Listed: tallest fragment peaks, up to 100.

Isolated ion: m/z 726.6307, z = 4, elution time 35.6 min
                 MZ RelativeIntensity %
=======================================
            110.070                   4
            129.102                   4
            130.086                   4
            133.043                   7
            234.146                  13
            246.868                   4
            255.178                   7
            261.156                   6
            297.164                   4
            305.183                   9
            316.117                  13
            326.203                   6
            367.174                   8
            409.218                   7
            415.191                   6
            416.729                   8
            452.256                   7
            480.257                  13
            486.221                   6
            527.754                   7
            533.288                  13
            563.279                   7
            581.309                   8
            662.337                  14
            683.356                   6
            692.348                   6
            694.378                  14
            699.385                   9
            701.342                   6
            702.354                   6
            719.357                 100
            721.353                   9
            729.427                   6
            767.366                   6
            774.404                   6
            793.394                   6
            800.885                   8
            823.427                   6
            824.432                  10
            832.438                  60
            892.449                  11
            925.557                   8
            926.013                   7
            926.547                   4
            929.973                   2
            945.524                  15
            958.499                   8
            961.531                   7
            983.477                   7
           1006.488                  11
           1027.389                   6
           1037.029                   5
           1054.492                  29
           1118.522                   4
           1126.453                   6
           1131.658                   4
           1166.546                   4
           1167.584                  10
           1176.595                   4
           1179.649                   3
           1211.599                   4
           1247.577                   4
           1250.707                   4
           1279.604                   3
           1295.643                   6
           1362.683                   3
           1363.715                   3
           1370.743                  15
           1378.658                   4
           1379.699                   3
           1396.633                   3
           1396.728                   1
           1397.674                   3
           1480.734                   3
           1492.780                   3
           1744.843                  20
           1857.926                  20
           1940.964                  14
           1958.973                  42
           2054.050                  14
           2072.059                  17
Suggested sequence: AASHITLEC(+57.02)ALQTHPNITIIGEEVASK, high
Mods: carbamidomethylation on C9 | Share of listed intensity explained: 66% | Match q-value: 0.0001 | Protein: Pyrophosphate--fructose 6-phosphate 1-phosphotransferase subunit beta (PFP-BETA, A0A2R6QCT0) | Residues: 278-304 | Species: Actinidia chinensis | Neutral mass: 2902.494 Da | Stretches of unproven order: A1-H4, T13-H14, P15-N16, E23-V24, S26-K27
Labelled peaks: 110.070: imm(H), 129.102: y1-H2O, 130.086: y1-NH3, 133.043: imm(C(cam)), 234.146: y2, 305.183: y3, 367.174: b4, 409.218: ASHI internal, 416.729: y8^2+, 480.257: b5, 527.754: b10^2+, 533.288: y5, 581.309: b6, 662.337: y6, 694.378: b7, 701.342: y7-H2O, 719.357: y7, 767.366: b14^2+, 823.427: b8, 832.438: y8, 945.524: y9, 983.477: b9, 1054.492: b10, 1167.584: b11, 1295.643: b12, 1370.743: y13, 1378.658: b13-H2O, 1744.843: b16, 1857.926: b17, 1940.964: b18-H2O, 1958.973: b18, 2054.050: b19-H2O, 2072.059: b19

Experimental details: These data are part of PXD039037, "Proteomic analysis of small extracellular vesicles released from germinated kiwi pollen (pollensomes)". Sample origin: Actinidia chinensis. Digestion enzyme: trypsin. Acquisition instrument: TripleTOF 6600.